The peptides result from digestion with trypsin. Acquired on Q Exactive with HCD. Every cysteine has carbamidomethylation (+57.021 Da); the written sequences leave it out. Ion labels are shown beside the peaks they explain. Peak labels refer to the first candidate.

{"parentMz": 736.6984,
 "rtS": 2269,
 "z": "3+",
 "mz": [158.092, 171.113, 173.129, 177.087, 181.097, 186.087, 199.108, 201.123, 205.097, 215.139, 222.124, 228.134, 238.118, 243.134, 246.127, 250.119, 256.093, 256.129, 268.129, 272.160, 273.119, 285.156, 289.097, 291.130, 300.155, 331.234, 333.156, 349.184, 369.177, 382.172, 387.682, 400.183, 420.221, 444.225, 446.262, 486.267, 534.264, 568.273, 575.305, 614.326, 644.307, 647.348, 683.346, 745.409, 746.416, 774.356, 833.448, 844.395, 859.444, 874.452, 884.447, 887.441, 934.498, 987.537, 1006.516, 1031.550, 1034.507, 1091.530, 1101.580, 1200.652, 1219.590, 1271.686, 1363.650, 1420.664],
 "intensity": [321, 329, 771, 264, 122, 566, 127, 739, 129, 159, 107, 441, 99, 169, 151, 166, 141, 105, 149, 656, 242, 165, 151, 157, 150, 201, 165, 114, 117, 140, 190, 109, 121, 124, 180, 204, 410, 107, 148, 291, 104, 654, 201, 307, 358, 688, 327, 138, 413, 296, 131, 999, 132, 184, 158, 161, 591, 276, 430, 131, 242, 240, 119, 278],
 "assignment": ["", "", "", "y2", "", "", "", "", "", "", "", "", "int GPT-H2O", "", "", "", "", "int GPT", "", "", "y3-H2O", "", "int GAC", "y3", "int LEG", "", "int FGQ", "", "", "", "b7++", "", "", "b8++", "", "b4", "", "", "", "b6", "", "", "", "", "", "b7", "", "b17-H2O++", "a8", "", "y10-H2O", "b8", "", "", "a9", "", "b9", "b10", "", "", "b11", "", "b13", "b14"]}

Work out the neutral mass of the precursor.
(m/z − 1.00728) × 3 = 2207.073 Da.

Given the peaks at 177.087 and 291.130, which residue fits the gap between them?
Spacing 114.043 -> asparagine (N), residue mass 114.043.

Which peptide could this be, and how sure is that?
SRLEGACIFGQSGGPTSVINAS (prob. 99%)

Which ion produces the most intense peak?
The ion at m/z 887.441 is b8, corresponding to the first 8 residues (SRLEGACI), charge 1+.

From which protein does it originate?
Pyrophosphate--fructose 6-phosphate 1-phosphotransferase (pfp, A3DCA6, Acetivibrio thermocellus), residues 2 to 23.